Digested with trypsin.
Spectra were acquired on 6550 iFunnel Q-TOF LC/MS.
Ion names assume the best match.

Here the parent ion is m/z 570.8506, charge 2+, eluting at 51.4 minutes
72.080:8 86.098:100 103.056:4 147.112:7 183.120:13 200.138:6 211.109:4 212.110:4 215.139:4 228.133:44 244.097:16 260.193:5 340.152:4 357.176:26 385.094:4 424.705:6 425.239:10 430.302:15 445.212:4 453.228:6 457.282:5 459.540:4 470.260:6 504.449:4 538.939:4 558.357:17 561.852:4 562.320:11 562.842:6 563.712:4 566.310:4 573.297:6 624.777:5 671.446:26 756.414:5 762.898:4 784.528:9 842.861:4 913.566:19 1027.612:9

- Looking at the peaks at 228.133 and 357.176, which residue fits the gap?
  A residue mass of 129.043, that of glutamate (E), matches the observed gap of 129.043.

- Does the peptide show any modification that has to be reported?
  No, none to report.

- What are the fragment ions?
  86.098 is L/I immonium; 147.112 is y1+; 200.138 is a2+; 211.109 is b2-NH3+; 228.133 is b2+; 260.193 is y2+; 340.152 is b3-NH3+; 357.176 is b3+; 430.302 is y4+; 453.228 is b4-NH3+; 457.282 is y8++; 470.260 is b4+; 558.357 is y5+; 561.852 is precursor-H2O++; 566.310 is b5-NH3+; 671.446 is y6+; 784.528 is y7+; 913.566 is y8+; 1027.612 is y9+

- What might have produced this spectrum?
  {"LNELLQGLLK": 0.99}